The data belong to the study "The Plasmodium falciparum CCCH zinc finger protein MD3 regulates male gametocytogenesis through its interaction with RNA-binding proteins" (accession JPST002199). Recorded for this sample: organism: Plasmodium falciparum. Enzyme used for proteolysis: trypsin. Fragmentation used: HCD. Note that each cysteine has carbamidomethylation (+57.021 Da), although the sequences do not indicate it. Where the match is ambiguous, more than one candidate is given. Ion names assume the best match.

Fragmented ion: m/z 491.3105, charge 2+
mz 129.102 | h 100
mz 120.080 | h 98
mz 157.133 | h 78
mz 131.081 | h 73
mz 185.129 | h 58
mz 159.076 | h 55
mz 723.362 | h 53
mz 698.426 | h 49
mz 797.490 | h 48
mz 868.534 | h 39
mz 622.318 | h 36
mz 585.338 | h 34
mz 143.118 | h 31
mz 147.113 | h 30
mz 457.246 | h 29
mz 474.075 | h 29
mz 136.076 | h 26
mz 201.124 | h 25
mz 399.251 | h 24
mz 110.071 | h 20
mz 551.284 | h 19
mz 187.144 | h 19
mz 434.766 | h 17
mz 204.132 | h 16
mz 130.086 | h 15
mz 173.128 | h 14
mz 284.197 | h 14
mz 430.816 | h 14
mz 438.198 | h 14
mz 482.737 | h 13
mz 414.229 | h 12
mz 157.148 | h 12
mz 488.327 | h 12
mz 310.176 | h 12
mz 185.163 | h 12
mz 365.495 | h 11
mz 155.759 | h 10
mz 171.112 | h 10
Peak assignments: y1 = 147.113, y2 = 310.176, y3 = 457.246, y4 = 585.338, y5 = 698.426, y6 = 797.490, y6 2+ = 399.251, y7 = 868.534, y7 2+ = 434.766, b2 = 185.129, b3 = 284.197, y1-H2O = 129.102, y1-NH3 = 130.086, a2 = 157.133, int(AV-CO) = 143.118, int(AV) = 171.112, int(VLKF) = 488.327, imm(F) = 120.080, imm(Y) = 136.076
Leading candidate: LAVLKFYK (99%)
Elemental formula: C50H80N10O10
Theoretical neutral mass: 980.6059 Da
Precursor mass error: +0.6 ppm
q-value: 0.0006